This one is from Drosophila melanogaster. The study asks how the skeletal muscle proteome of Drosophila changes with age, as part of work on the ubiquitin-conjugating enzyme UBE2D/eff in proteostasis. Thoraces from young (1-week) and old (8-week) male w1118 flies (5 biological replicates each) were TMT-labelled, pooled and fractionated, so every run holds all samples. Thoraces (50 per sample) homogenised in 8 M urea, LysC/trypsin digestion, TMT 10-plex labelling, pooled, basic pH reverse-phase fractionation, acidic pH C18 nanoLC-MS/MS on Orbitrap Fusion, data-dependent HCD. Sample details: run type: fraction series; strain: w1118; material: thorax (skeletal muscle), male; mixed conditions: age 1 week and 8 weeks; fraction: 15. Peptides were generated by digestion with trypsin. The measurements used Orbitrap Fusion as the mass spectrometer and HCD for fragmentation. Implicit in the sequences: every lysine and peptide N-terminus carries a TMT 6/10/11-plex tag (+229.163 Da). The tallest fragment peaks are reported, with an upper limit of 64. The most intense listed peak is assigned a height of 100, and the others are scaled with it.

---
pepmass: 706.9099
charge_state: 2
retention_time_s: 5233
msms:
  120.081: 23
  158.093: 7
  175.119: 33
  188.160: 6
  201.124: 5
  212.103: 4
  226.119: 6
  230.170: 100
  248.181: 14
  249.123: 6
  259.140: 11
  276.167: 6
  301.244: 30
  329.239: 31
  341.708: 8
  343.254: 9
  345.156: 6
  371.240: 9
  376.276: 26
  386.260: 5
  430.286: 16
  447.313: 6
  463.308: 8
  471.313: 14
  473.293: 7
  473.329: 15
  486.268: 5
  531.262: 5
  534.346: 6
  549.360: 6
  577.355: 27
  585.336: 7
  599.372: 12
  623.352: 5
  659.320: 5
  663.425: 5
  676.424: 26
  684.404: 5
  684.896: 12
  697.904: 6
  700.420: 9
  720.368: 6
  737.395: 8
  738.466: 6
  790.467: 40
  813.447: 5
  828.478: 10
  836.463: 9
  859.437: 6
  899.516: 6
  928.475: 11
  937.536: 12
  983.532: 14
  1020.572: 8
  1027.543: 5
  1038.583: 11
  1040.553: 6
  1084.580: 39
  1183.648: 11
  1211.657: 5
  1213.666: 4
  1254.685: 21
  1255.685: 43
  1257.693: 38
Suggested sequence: VTFVNFTVTR
How sure: confident, 99%
Runners-up: -
Formula: C63[13C]4H106N15[15N]O17 | Precursor mass error: +1.8 ppm | Backbone bonds with an ion: 9 of 9 | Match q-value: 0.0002 | Protein: Dynein heavy chain, cytoplasmic (Dhc64C, P37276) | Location: 3682-3691 | Protein's organism: Drosophila melanogaster | Stretches of unproven order: none
Fragment annotation:
230.170	whole tag
790.467	b5
1084.580	y9
175.119	y1
329.239	b1
301.244	a1
577.355	b3
676.424	b4
120.081	imm. F
430.286	b2
983.532	y8
937.536	b6
1038.583	b7
259.140	y2-NH3
836.463	y7
1020.572	b7-H2O
737.395	y6
158.093	y1-NH3
249.123	int(TF)
549.360	a3
720.368	y6-NH3
276.167	y2
697.904	precursor-H2O 2+
623.352	y5
201.124	int(TV)